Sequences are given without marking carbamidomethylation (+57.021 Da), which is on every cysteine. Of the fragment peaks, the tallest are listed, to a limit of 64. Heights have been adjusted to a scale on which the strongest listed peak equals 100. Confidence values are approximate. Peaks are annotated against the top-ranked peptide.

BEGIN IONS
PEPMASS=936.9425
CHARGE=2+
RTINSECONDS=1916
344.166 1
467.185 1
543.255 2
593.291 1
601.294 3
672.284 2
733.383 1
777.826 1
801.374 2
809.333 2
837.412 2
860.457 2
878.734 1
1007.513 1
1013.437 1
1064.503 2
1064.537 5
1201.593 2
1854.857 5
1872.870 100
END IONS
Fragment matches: {"y(8)": 860.457, "y(9) +F": 1007.513, "y(10) +G": 1064.537, "y(11) +H": 1201.593, "y(11)++": 601.294, "y(15)++": 801.374, "b(7)": 672.284, "b(8) +H": 809.333, "b(10) +GF": 1013.437, "p": 1872.870}
Rank 1: AEAAAEEHGFGALTDVER - 0.90
PTMs: none
Formula: C79H121N23O30
Calculated mass: 1871.8650 Da
Precursor error: +2.9 ppm
Intensity explained: 87%
Bond coverage: 5 of 17
Source protein: tRNA/rRNA methyltransferase (CCNA_01691, A0A0H3C8K3)
Protein positions: 89-106
Measured neutral mass: 1871.870 Da

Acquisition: Species sampled: Caulobacter vibrioides NA1000. Washed cell pellets lysed by pressure disruption with 0.01% SDS; FASP with DTT/iodoacetamide and overnight trypsin digestion; nanoElute C18 25 cm nano-LC coupled to timsTOF Pro, DDA-PASEF, Mascot search. Proteins were cut into peptides with trypsin. The measurements were made on timsTOF Pro.